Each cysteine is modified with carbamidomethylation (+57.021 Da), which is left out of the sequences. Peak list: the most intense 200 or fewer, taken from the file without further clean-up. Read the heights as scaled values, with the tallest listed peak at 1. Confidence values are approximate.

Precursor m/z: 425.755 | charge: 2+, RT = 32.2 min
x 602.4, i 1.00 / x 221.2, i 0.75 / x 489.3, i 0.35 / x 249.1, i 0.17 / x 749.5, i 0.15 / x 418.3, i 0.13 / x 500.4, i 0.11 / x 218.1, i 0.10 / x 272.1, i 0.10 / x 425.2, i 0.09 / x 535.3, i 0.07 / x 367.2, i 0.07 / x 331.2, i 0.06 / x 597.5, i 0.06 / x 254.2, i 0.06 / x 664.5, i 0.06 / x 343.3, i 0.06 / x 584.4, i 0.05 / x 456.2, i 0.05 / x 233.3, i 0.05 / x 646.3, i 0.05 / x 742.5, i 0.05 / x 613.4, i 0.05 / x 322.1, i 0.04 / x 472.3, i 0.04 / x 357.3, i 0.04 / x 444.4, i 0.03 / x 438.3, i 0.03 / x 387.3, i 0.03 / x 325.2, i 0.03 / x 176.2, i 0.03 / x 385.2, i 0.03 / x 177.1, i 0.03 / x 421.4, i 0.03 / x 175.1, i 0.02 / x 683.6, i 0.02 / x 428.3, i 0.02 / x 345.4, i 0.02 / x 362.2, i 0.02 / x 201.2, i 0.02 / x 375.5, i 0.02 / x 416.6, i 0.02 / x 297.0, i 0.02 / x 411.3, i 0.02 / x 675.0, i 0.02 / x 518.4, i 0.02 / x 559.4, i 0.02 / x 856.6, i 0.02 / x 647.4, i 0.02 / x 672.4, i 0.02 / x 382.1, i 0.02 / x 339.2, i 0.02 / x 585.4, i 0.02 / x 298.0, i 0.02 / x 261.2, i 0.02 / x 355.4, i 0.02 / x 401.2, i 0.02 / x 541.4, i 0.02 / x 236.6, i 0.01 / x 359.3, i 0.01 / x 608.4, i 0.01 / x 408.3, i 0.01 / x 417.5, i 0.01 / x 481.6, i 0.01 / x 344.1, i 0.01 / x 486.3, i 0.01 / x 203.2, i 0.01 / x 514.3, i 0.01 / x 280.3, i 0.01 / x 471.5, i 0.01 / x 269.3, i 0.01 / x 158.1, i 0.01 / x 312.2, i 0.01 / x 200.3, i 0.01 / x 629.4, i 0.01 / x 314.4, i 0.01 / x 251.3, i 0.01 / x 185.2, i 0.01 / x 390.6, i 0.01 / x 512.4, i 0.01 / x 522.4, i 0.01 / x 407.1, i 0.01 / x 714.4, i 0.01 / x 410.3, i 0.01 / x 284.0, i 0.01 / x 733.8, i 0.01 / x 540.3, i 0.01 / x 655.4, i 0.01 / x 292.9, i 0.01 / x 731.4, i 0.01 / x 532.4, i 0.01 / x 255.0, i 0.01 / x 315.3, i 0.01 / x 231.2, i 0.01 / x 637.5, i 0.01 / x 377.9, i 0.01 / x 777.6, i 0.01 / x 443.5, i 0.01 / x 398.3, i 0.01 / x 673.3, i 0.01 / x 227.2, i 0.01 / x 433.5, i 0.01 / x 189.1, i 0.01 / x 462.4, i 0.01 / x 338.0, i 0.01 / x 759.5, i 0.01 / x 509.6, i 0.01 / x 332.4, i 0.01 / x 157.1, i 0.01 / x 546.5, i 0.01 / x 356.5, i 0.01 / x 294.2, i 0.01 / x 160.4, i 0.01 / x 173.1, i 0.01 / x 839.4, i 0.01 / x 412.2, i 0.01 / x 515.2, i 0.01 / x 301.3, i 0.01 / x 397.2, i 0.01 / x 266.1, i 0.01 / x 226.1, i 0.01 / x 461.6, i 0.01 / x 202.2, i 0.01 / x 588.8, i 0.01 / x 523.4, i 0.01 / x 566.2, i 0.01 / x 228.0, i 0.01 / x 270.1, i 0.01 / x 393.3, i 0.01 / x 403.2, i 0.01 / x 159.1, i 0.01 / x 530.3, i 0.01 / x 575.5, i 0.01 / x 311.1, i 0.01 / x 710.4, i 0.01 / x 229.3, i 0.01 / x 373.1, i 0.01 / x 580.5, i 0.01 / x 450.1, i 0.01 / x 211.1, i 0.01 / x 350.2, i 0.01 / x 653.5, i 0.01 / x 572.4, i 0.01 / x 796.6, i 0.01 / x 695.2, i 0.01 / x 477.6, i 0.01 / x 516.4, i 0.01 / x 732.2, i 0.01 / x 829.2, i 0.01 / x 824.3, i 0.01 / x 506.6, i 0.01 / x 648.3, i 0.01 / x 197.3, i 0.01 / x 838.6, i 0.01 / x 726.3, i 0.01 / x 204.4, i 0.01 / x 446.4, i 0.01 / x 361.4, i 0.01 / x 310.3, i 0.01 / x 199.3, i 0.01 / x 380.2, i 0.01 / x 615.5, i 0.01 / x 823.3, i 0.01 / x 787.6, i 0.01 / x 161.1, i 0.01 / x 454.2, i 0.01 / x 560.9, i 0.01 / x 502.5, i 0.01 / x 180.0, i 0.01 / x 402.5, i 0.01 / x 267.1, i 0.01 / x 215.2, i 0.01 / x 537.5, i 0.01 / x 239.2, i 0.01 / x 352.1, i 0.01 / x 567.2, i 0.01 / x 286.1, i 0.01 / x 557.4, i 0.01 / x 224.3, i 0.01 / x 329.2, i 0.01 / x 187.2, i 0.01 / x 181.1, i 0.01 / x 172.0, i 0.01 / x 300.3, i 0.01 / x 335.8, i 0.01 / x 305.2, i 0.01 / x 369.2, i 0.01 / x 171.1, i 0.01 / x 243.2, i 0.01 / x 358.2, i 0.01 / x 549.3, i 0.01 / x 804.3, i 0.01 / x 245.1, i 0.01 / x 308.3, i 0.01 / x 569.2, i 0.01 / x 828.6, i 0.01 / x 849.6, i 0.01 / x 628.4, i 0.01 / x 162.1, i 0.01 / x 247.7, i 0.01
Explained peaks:
| m/z | ion |
|---|---|
| 218.1 | y_2 +AK |
| 331.2 | y_3 +L |
| 418.3 | y_4 +S |
| 489.3 | y_5 +A |
| 602.4 | y_6 +L |
| 749.5 | y_7 +F |
| 249.1 | b_2 +TF |
| 362.2 | b_3 +L |
| 201.2 | y_2-NH3 |
| 472.3 | y_5-NH3 |
| 584.4 | y_6-H2O |
| 221.2 | a_2 |
| 585.4 | y_6-H2O isotope |
Assignment: TFLASLAK
Posterior probability: 99%
Modified residues: none
Elemental formula: C40H67N9O11
Calculated monoisotopic mass: 849.4960 Da
Matched intensity: 53%

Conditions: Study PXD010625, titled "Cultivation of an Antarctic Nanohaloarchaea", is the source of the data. The proteins underwent trypsin digestion. Instrument used: Orbitrap Fusion Lumos. The fragment scans are low resolution (about ±0.5 m/z).